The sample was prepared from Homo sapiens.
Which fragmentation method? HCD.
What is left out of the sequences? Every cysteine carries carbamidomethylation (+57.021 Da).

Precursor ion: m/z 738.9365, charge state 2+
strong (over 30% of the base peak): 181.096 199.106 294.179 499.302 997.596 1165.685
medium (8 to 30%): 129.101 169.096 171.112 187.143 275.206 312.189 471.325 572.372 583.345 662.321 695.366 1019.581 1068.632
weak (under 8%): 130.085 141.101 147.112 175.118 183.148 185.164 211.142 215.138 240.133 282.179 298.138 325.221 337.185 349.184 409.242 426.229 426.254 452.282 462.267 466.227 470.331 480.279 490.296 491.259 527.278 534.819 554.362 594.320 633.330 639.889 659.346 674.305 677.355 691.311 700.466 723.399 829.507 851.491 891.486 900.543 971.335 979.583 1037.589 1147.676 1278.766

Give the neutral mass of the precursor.
The expression (m/z − 1.00728) × 2 evaluates to 1475.858 Da.

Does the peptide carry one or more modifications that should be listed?
Negative.

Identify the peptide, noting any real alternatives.
PTIPAPAEKTPVKK 99%

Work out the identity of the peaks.
y11: 1165.69
b2-H2O: 181.10
b2: 199.11
y9: 997.60
y9²⁺: 499.30
b3-H2O: 294.18
y11²⁺: 583.35
y1-H2O: 129.10
y4: 471.33
a2: 171.11
internal TI-CO: 187.14
b3: 312.19
internal PA: 169.10
y5: 572.37
y10: 1068.63
y2: 275.21
internal PAEK: 426.23
y11-H2O: 1147.68
y6: 700.47
internal PA-CO: 141.10
internal PAEKT: 527.28
internal PAPAEK: 594.32
y8: 900.54
y12²⁺: 639.89
internal PAPAE: 466.23
internal PAE: 298.14
y10²⁺: 534.82
y9-H2O²⁺: 490.30
internal TI: 215.14
internal PVK: 325.22
y1: 147.11
y7: 829.51
internal IP: 211.14
a5: 452.28
y1-NH3: 130.09
y5-H2O: 554.36
y12: 1278.77
internal IP-CO: 183.15
b4: 409.24
internal PAPA: 337.19
y9-H2O: 979.58
internal IPA: 282.18
b5: 480.28
b5-H2O: 462.27
internal APA: 240.13